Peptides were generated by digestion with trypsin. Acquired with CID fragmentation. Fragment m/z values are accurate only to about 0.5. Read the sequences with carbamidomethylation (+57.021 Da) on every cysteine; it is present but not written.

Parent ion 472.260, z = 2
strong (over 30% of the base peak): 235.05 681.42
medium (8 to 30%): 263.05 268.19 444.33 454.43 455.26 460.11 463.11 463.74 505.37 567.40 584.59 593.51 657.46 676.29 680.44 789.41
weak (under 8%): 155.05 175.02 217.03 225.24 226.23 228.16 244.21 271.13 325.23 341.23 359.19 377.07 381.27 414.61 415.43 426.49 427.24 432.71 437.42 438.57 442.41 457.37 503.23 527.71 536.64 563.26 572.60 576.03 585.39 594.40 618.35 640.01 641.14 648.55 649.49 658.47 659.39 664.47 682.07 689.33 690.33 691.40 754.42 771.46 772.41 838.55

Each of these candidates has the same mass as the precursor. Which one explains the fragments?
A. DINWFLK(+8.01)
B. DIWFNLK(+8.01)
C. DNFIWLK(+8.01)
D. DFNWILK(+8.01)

Choice D, DFNWILK(+8.01). Looking at matched b and y ions, we get 6 for A, 6 for B, 8 for C and 12 for D.

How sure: almost certain, 99%
Ion assignments:
681.42: y5
235.05: a2
463.11: precursor-18(2+)
789.41: b6
567.40: y4
263.05: b2
676.29: b5
268.19: y2
381.27: y3
155.05: y1
563.26: b4
771.46: b6-18
377.07: b3
664.47: y5-17
359.19: b3-18